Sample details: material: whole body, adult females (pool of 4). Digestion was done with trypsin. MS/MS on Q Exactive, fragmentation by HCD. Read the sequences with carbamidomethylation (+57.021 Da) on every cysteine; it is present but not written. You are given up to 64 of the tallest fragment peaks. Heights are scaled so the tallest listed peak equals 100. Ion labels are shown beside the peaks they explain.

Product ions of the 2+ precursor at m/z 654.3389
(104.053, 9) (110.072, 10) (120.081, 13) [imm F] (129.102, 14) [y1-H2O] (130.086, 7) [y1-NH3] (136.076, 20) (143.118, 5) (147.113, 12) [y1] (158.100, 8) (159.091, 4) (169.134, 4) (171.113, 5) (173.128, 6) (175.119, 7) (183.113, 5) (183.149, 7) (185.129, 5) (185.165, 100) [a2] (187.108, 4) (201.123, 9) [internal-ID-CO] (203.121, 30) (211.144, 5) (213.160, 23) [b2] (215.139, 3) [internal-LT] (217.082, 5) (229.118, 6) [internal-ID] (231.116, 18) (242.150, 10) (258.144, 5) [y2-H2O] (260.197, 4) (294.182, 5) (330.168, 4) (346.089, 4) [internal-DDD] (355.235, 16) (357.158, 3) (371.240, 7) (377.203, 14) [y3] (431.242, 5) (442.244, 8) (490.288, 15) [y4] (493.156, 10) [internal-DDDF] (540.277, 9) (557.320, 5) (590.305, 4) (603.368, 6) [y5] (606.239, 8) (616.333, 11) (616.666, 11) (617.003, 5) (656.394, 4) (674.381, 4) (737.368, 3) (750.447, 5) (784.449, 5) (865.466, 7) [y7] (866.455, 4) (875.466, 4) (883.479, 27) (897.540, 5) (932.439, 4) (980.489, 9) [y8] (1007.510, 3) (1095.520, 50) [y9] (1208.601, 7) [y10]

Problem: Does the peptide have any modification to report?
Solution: No reportable modification.

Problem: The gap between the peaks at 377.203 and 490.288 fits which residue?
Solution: The distance between the peaks is 113.085, which fits the residue mass of leucine or isoleucine (L/I), 113.084.

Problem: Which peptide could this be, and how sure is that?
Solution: VIDDDFILTEK
Estimated confidence: confident

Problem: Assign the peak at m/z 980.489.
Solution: The peak at m/z 980.489 is the ion y8, which here means the last 8 residues (DDFILTEK), charge 1+.

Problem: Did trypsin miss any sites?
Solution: It has none.

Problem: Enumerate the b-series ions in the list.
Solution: b2.

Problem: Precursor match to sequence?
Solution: Error in ppm: -1.8 (calculated m/z 654.3401).